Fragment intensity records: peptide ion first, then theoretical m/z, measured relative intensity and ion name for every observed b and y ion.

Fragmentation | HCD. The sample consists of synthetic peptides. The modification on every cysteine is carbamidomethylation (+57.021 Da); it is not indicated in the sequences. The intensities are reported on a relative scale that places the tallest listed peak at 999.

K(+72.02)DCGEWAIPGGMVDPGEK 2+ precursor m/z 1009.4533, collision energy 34
```
430.2296;999 <y4>
986.4612;697 <y10>
147.1128;399 <y1>
316.1503;119 <b2>
533.2025;106 <b4>
1099.5452;82 <y11>
333.1768;61 <y3>
```

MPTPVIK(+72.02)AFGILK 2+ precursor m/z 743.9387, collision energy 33
```
1157.7292;999 <y10>
330.1482;653 <b3>
961.6081;526 <y8>
579.3683;469 <y10++>
848.5240;397 <y7>
147.1128;371 <y1>
648.4079;309 <y6>
1258.7770;263 <y11>
260.1969;186 <y2>
1060.6765;174 <y9>
577.3708;156 <y5>
430.3024;154 <y4>
229.1005;148 <b2>
1114.5966;82 <b10>
1355.8297;66 <y12>
481.3077;63 <y8++>
629.8921;60 <y11++>
373.2809;41 <y3>
910.5067;38 <b8>
639.3535;35 <b6>
```

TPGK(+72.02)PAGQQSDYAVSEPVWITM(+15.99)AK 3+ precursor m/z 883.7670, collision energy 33
```
553.2980;999 <b5>
1373.6332;738 <b13>
147.1128;691 <y1>
687.3203;567 <b13++>
1090.5602;186 <y9>
218.1499;180 <y2>
456.2453;178 <b4>
341.1819;162 <b7++>
256.1292;157 <b3>
199.1077;151 <b2>
1177.5922;146 <y10>
```

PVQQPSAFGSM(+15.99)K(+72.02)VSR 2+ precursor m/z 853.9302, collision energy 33
```
855.4359;999 <b8>
175.1190;129 <y1>
325.1870;129 <b3>
197.1284;52 <b2>
453.2456;35 <b4>
795.4029;34 <y6>
```

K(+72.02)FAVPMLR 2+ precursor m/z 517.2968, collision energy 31
```
518.2973;999 <b4>
175.1190;661 <y1>
516.2963;632 <y4>
686.4018;581 <y6>
419.2289;328 <b3>
833.4702;263 <y7>
348.1918;141 <b2>
615.3647;105 <y5>
430.2409;82 <b7++>
288.2030;48 <y2>
```

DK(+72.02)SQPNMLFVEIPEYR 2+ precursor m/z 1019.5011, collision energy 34
```
1507.7614;999 <y12>
564.2776;661 <y4>
316.1503;482 <b2>
1052.5411;427 <y8>
338.1823;312 <y2>
806.4043;264 <y6>
677.3617;258 <y5>
1165.6252;237 <y9>
905.4727;225 <y7>
175.1190;210 <y1>
403.1823;188 <b3>
1410.7086;147 <y11>
1722.8519;106 <y14>
1296.6656;96 <y10>
531.2409;53 <b4>
567.2684;43 <b9++>
467.2249;23 <y3>
```

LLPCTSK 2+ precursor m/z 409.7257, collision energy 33
```
592.2759;999 <y5>
296.6416;419 <y5++>
495.2232;342 <y4>
335.1925;297 <y3>
147.1128;137 <y1>
227.1754;122 <b2>
234.1448;85 <y2>
705.3600;50 <y6>
```

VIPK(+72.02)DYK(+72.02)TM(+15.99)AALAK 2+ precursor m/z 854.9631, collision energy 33
```
748.8869;999 <y12++>
1199.5977;268 <y10>
218.1499;222 <y2>
1496.7665;193 <y12>
147.1128;149 <y1>
1084.5707;132 <y9>
331.2340;129 <y3>
721.3913;129 <y7>
213.1598;102 <b2>
921.5074;88 <y8>
1399.7137;82 <y11>
402.2711;64 <y4>
700.3605;49 <y11++>
473.3082;46 <y5>
620.3436;43 <y6>
```

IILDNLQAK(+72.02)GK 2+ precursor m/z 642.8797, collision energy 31
```
227.1754;999 <b2>
1058.5841;686 <y9>
147.1128;433 <y1>
945.5000;397 <y8>
404.2504;390 <y3>
603.3461;333 <y5>
475.2875;269 <y4>
204.1343;259 <y2>
830.4730;162 <y7>
716.4301;118 <y6>
340.2595;69 <b3>
302.1767;44 <y5++>
1171.6681;37 <y10>
569.3293;37 <b5>
455.2864;36 <b4>
415.7402;36 <y7++>
473.2536;22 <y8++>
358.7187;20 <y6++>
```

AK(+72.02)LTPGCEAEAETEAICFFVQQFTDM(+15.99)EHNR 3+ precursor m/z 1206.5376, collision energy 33
```
272.1605;999 <b2>
385.2445;279 <b3>
175.1190;240 <y1>
426.2208;156 <y3>
702.2988;148 <y5>
289.1619;122 <y2>
```